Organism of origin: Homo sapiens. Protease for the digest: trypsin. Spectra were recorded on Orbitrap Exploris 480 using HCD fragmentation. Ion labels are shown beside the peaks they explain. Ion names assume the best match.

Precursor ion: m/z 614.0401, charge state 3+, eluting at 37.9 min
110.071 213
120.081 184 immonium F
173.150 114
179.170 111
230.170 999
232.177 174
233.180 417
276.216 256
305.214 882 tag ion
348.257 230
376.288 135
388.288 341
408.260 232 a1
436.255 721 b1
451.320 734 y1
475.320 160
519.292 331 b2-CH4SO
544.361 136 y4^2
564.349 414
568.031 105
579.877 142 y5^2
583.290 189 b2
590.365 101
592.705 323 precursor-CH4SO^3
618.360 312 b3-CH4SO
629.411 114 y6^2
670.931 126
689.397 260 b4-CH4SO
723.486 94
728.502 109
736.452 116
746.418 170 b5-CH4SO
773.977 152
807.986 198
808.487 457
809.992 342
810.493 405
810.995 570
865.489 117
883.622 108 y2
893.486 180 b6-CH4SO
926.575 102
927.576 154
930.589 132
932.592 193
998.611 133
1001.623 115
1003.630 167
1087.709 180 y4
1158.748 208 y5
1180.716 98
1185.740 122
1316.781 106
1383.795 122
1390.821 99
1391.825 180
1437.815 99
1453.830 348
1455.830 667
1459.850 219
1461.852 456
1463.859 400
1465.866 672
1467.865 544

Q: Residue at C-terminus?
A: Lysine [K].

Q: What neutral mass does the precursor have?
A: Evaluating 3 × (m/z − 1.00728) gives 1839.098 Da.

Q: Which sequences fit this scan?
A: {"(tmtpro)-MM(ox)VAGFK(tmtpro)K(tmtpro)": "98%"}

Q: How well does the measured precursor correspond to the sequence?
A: The theoretical value, m/z 614.0383, yields a relative error of +2.9 ppm.